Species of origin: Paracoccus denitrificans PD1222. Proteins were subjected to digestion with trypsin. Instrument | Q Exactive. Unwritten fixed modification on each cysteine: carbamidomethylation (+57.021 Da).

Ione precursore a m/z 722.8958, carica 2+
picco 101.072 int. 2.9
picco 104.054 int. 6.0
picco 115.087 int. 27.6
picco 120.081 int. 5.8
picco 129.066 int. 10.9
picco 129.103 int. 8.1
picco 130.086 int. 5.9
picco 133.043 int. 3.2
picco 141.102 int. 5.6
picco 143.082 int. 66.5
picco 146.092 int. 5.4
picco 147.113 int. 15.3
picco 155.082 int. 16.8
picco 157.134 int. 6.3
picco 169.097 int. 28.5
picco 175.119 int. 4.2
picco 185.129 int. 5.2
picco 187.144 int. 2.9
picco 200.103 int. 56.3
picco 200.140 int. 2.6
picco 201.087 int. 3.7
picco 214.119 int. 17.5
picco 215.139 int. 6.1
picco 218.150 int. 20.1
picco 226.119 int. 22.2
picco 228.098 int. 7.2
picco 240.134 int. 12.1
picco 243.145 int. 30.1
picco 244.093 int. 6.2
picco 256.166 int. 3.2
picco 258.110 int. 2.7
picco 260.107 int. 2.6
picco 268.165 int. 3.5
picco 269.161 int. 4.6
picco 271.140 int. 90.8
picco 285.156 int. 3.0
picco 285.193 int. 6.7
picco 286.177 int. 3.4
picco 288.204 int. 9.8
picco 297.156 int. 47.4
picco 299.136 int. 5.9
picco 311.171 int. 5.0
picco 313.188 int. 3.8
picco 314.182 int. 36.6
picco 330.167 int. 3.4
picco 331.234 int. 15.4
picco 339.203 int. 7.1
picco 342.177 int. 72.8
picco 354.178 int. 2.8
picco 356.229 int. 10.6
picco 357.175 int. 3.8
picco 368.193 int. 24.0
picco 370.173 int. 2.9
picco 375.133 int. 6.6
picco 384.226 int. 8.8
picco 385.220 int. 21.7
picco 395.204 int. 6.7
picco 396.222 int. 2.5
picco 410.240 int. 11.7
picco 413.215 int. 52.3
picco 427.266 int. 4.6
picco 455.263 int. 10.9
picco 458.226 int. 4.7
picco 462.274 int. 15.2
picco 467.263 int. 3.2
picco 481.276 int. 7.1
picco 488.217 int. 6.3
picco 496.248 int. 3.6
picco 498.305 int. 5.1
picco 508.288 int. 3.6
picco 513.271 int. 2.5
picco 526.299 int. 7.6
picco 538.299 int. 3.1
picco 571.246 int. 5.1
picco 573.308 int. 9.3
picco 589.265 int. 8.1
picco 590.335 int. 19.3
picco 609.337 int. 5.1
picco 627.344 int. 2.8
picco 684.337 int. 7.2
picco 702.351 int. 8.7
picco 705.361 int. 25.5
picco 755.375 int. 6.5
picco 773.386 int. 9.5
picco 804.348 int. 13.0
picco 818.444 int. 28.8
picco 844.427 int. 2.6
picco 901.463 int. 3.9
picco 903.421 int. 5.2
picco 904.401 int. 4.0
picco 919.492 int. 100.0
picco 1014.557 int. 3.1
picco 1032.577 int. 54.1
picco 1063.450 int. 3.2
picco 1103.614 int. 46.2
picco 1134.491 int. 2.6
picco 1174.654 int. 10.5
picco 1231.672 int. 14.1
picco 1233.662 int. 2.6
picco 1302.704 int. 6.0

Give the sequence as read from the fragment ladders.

Precursor record: m/z 722.8958 | charge 2+ | neutral mass 1443.777 Da.

y ions: C-terminus first, starting mass water plus a proton (19.018):
y1 147.113: +128.095 = K
y2 218.150: +71.037 = A
y3 331.234: +113.084 = L/I
y4 462.274: +131.040 = M
y5 590.335: +128.061 = Q
y6 705.361: +115.026 = D
y7 818.444: +113.083 = L/I
y8 919.492: +101.048 = T
y9 1032.577: +113.085 = L/I
y10 1103.614: +71.037 = A
y11 1174.654: +71.040 = A
y12 1231.672: +57.018 = G
y13 1302.704: +71.032 = A
Gap between the last y ion and the whole peptide (MH+): 142.08 = possibly A + A

Take a proton (1.007) as the start and read the b series from the N-terminus:
b2 143.082: +142.075 = possibly A + A
b3 214.119: +71.037 = A
b4 271.140: +57.021 = G
b5 342.177: +71.037 = A
b6 413.215: +71.038 = A
b7 526.299: +113.084 = L/I
b8 627.344: +101.045 = T

So far the sequence reads <142.075>AGAALTLDQMLAK, with masses in place of the unread parts. I and L are not distinguished.

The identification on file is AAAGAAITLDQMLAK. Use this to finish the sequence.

142.075 Da is AA, whose residues add up to 142.074.
Its calculated mass is 1443.776 Da, and the precursor gives 1443.777.

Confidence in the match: firm
Interpreted peaks: Q immonium at 101.07; M immonium at 104.05; a2 at 115.09; AG internal at 129.07; y1-H2O at 129.10; y1-NH3 at 130.09; b2 at 143.08; y1 at 147.11; AI-CO internal at 157.13; AI internal at 185.13; IT-CO internal at 187.14; AAG internal at 200.10; y2-H2O at 200.14; b3 at 214.12; IT internal at 215.14; y2 at 218.15; a4 at 243.15; DQ internal at 244.09; AAI internal at 256.17; QM internal at 260.11; AIT-H2O internal at 268.17; b4 at 271.14; AIT internal at 286.18; GAAI internal at 313.19; a5 at 314.18; TLD internal at 330.17; y3 at 331.23; b5 at 342.18; LDQ internal at 357.18; DQM internal at 375.13; a6 at 385.22; b6-H2O at 395.20; b6 at 413.22; TLDQ internal at 458.23; y4 at 462.27; LDQM internal at 488.22; a7 at 498.31; b7-H2O at 508.29; b7 at 526.30; y5-NH3 at 573.31; y5 at 590.34; b8-H2O at 609.34; b8 at 627.34; y6 at 705.36; y7 at 818.44; y8 at 919.49; y9-H2O at 1014.56; y9 at 1032.58; y10 at 1103.61; y11 at 1174.65; y12 at 1231.67; y13 at 1302.70